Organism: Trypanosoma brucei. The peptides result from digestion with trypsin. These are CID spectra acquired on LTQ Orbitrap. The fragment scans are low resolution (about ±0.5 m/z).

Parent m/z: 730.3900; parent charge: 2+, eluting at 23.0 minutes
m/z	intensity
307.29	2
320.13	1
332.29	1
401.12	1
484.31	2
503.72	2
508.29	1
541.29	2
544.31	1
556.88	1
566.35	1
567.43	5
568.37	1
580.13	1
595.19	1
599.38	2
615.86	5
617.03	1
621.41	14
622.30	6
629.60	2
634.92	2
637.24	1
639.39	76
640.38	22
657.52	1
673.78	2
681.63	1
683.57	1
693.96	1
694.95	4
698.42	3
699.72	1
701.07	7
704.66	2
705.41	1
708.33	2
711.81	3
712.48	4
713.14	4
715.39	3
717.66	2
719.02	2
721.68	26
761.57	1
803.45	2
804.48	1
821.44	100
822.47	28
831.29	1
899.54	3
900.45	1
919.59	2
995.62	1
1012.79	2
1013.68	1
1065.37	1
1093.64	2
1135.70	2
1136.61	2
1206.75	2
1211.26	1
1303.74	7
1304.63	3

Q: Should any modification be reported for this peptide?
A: None to report.

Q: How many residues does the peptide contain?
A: 14 amino acid residues.

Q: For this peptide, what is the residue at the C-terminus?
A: Arginine (R)

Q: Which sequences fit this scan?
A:
1. RPAAGADPYLVSSR - near certain, 99%

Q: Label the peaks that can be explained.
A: 621.41: b7-18, 639.39: b7, 640.38: b7 isotope, 721.68: parent-18^2, 821.44: y7, 822.47: y7 isotope, 899.54: b9, 900.45: b9 isotope, 1135.70: y11, 1136.61: y11 isotope, 1303.74: y13, 1304.63: y13 isotope

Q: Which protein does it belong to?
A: glutamine synthetase (Tb07.27E10.120, Q57ZJ2), residues 377 to 390.

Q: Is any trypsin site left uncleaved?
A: Zero.

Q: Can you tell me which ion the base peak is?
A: m/z 821.44 is y7: the last 7 residues (PYLVSSR), charge 1+.

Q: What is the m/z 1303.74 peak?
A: The ion y13 accounts for m/z 1303.74: the last 13 residues (PAAGADPYLVSSR), charge 1+.